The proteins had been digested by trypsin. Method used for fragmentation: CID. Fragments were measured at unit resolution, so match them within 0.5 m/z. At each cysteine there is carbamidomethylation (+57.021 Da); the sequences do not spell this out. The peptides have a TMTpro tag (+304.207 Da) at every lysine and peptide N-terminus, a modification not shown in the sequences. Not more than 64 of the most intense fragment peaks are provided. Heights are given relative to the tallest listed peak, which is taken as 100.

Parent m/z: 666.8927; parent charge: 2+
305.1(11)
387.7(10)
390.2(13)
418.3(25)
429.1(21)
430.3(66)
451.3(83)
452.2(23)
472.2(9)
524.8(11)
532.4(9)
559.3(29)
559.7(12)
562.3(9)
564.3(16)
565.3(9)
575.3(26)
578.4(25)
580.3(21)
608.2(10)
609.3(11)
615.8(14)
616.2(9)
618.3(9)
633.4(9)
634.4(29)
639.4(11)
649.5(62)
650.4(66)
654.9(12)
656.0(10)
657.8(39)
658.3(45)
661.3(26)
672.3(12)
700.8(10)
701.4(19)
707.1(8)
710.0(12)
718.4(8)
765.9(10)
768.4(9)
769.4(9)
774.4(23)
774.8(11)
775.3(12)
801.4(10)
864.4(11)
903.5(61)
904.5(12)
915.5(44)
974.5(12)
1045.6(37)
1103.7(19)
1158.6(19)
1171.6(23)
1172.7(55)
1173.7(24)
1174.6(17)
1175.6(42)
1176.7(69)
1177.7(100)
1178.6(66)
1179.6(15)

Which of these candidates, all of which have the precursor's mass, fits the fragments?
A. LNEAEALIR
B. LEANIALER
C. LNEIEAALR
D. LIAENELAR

Final answer: C, LNEIEAALR. Ion matches (b and y): 9 for A, 4 for B, 13 for C and 4 for D.

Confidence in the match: almost certain
Fragment ions: 430.3: y4, 559.3: y5, 672.3: y6, 801.4: y7, 915.5: y8, 418.3: b1, 532.4: b2, 661.3: b3, 774.4: b4, 903.5: b5, 974.5: b6, 1045.6: b7, 1158.6: b8, 390.2: a1, 633.4: a3, 658.3: p-H2O^2, 904.5: b5 13C